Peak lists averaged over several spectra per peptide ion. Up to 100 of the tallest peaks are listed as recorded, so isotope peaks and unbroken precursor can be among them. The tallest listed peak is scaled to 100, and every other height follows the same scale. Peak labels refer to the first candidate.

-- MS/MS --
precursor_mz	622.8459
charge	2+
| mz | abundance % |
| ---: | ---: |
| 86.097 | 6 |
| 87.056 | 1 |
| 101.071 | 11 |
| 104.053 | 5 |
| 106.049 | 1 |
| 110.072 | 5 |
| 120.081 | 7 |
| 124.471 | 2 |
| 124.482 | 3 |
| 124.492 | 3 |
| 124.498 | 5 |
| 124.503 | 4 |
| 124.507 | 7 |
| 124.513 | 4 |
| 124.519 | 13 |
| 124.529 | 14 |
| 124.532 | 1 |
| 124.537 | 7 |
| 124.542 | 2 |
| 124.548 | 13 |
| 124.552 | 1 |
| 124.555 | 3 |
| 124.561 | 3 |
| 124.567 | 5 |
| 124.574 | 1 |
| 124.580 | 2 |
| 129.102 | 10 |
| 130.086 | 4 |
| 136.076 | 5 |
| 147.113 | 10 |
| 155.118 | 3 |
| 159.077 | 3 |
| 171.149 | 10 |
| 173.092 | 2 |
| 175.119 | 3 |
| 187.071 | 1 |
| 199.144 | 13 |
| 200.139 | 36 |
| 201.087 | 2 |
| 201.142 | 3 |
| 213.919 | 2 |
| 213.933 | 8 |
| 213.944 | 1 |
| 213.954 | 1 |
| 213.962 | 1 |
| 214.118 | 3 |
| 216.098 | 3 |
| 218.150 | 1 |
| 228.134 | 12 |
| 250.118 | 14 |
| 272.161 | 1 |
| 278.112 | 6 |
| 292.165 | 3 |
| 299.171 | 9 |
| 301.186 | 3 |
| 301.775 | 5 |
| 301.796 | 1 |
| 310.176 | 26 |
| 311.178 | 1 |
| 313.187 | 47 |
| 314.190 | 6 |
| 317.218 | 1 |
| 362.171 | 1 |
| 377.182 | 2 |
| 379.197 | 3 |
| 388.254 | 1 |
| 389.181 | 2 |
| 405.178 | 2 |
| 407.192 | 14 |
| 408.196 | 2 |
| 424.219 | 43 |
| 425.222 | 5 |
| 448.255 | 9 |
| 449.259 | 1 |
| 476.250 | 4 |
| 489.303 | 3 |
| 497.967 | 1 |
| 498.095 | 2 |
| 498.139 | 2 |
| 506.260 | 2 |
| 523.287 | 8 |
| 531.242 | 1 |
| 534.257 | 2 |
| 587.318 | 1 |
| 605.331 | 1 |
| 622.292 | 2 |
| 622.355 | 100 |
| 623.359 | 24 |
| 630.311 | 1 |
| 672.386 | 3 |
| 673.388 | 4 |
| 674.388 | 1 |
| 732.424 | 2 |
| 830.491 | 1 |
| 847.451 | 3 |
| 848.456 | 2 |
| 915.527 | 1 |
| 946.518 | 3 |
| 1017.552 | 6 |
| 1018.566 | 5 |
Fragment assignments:
a1: 101.071
y1-H2O: 129.102
y1-NH3: 130.086
y1: 147.113
a2: 200.139
a2 iso1: 201.142
y2: 218.150
b2: 228.134
int VTA: 272.161
b3: 299.171
y3: 317.218
y4: 388.254
y5: 489.303
y8: 732.424
y9: 847.451
y9 iso1: 848.456
y10: 946.518
y11: 1017.552
y11 iso1: 1018.566
Peptide call: (cam)-AVAVDSGVTAVAK
Match confidence: confident, 99%
Formula: C53H93N15O19; Monoisotopic mass: 1243.6772 Da; From protein: DNA-directed RNA polymerase subunit beta (rpoB, P0A8V2); Residues: 707-719; Taxon: Escherichia coli

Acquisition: The sample material stems from Escherichia coli. Which fragmentation method? HCD.